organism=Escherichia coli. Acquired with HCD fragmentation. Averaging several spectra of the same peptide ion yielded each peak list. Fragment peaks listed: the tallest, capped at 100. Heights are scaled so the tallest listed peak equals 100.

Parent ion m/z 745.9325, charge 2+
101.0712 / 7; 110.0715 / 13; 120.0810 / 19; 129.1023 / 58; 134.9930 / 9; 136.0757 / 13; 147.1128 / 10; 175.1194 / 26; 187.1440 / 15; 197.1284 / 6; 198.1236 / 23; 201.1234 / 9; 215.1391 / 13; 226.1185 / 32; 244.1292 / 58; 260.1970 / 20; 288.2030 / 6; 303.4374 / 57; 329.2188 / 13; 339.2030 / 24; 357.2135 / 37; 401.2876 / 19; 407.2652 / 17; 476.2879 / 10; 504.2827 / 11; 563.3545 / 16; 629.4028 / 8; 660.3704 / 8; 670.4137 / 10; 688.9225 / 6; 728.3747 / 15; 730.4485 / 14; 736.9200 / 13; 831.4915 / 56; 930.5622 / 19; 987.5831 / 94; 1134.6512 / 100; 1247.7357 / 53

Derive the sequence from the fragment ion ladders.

Converting the precursor at m/z 745.9325 (2+) to neutral mass gives 1489.850 Da.

Here is the y series, read from the C-terminus and starting from water plus a proton (19.018):
y1 175.1194: +156.1016 = R
y2 288.2030: +113.0836 = L/I
y3 401.2876: +113.0846 = L/I
y5 629.4028: +228.1152 = a gap (could be D + L/I, or E + V, in either order)
y6 730.4485: +101.0457 = T
y7 831.4915: +101.0430 = T
y8 930.5622: +99.0707 = V
y9 987.5831: +57.0209 = G
y10 1134.6512: +147.0681 = F
y11 1247.7357: +113.0845 = L/I
Step from the last y ion to MH+: 243.12 = a gap (could be D + K, or R + S, in either order)

Stepping through the b ions from the N-terminus, beginning from a proton (1.007):
b2 244.1292: +243.1219 = a gap (could be D + K, or R + S, in either order)
b3 357.2135: +113.0843 = L/I
b4 504.2827: +147.0692 = F
b(n) 660.3704: +156.0877 = a gap (could be R, or G + V, in either order)

Partial sequence: <gap 243.1219>LFGVTT<gap 228.1152>LLR. L = Leu or Ile.

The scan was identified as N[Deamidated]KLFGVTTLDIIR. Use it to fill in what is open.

243.1219: N[Deamidated]K, 243.122 by calculation
228.1152: LD, 228.111 by calculation
The whole peptide comes to 1489.850 Da, against 1489.850 measured.

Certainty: very strong
Explained peaks: imm F at 120.0810; y1 at 175.1194; TL-CO internal at 187.1440; TL-H2O internal at 197.1284; VT internal at 201.1234; TL internal at 215.1391; b2-H2O at 226.1185; b2 at 244.1292; y2 at 288.2030; a3 at 329.2188; b3-H2O at 339.2030; b3 at 357.2135; y3 at 401.2876; a4 at 476.2879; b4 at 504.2827; y5 at 629.4028; b6 at 660.3704; y6 at 730.4485; p-H2O++ at 736.9200; y7 at 831.4915; y8 at 930.5622; y9 at 987.5831; y10 at 1134.6512; y11 at 1247.7357